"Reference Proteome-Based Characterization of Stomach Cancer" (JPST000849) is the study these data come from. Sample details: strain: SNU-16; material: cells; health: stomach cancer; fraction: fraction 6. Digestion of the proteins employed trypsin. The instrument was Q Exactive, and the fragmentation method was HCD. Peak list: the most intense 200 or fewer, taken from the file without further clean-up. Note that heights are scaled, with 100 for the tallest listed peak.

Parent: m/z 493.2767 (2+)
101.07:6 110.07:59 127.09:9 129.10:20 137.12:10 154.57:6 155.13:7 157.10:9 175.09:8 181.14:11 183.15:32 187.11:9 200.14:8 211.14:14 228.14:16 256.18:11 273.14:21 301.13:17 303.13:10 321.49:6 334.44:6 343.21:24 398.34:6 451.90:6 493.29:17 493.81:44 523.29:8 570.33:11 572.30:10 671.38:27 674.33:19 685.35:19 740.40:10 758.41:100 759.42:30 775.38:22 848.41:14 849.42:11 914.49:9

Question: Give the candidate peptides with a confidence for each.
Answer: AGVSTNISTK[Label:13C(6)15N(2)] [high, 99%]

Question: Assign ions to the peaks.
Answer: 101.07 [a2], 137.12 [y1-H2O], 155.13 [y1], 200.14 [a3], 228.14 [b3], 256.18 [y2], 303.13 [internal STN], 343.21 [y3], 570.33 [y5], 671.38 [y6], 740.40 [y7-H2O], 758.41 [y7], 759.42 [y7 iso1], 914.49 [y9]

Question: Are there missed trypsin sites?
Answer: Missed cleavages: none.

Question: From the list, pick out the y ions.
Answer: y1, y2, y3, y5, y6, y7 and y9.

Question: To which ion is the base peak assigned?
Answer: For m/z 758.41, the assignment is y7: the last 7 residues (STNISTK), charge 1+.